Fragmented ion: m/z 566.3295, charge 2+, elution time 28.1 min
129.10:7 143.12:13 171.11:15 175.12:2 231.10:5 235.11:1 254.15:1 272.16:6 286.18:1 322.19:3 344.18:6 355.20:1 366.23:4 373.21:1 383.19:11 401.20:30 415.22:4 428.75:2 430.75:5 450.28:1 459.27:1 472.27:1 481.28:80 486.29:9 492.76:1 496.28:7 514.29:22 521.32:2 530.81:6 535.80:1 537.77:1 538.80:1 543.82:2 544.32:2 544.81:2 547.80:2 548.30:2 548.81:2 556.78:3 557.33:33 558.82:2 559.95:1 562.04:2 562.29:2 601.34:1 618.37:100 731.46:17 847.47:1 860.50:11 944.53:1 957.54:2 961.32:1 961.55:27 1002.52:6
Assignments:
a2 143.12
b2 171.11
y1 175.12
internal-TE 231.10
b3-H2O 254.15
b3 272.16
y2 322.19
internal-TEI 344.18
y6²⁺ 366.23
a4 373.21
b4-H2O 383.19
b4 401.20
y7²⁺ 430.75
y3 450.28
y8-H2O²⁺ 472.27
y8²⁺ 481.28
a5 486.29
b5-H2O 496.28
b5 514.29
y4 521.32
y9²⁺ 530.81
p-H2O²⁺ 557.33
y5-NH3 601.34
y5 618.37
y6 731.46
y7 860.50
b9 957.54
y8 961.55
Sequences that fit:
- AVTEIPAKFR (confident, 99%)
Precursor mass error: -0.3 ppm; Share of listed intensity explained: 89%; Cleavages seen: 9 of 9

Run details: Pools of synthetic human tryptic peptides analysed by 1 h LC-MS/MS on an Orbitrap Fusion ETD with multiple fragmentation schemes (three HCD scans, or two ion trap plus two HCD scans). Recorded for this sample: run type: standard. Fragment ions were generated by HCD. The peptides are synthetic standards.